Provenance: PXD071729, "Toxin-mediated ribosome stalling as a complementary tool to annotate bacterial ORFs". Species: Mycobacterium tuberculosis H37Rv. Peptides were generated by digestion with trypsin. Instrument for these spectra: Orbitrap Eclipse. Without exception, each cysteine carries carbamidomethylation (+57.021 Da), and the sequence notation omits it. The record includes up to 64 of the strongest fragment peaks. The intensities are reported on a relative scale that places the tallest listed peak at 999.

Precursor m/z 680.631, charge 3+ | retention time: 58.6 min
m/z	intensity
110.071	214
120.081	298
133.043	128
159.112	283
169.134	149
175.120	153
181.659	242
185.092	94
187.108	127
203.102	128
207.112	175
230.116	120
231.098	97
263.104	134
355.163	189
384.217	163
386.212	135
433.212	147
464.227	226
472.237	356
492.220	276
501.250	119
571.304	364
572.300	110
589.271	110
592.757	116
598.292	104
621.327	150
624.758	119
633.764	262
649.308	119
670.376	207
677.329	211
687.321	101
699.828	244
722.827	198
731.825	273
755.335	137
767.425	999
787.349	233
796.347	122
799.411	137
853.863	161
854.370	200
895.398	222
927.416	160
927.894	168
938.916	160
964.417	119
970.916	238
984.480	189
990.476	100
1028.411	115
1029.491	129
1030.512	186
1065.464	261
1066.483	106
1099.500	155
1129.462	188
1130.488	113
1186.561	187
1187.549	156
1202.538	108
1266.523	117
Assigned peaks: y1 = 175.120, y10 = 1028.411, y11 = 1129.462, y12 = 1266.523, y12^2 = 633.764, y14^2 = 731.825, y15^2 = 796.347, y16^2 = 853.863, y18^2 = 970.916, b2 = 187.108, y10-CH4SO = 964.417, y11-CH4SO = 1065.464, y12-H2O^2 = 624.758, y14-CH4SO^2 = 699.828, y14-H2O^2 = 722.827, y15-H2O^2 = 787.349, y18-CH4SO^2 = 938.916, a2 = 159.112, imm. H = 110.071, imm. F = 120.081, y16^2 iso1 = 854.370
Peptide call: VSFDEPVHTGDTTGM[Oxidation]GSMR
Match confidence: 0.65
Runners-up: VSFDEPVHTGDTTGMGSM[Oxidation]R (confidence 0.35)
Positional isomers that this scan does not fully resolve.
Protein's organism: Mycobacterium tuberculosis
Precursor neutral mass: 2038.871 Da
Likely co-fragmented peptide: PEQHPPITETTTGAASNGCPVVGHMK/4 at m/z 679.83, with b3 = 355.163, y4 = 472.237, b4 = 492.220, y5 = 571.304, b5 = 589.271, y6 = 670.376, y7 = 767.425, b7 = 799.411, y9 = 984.480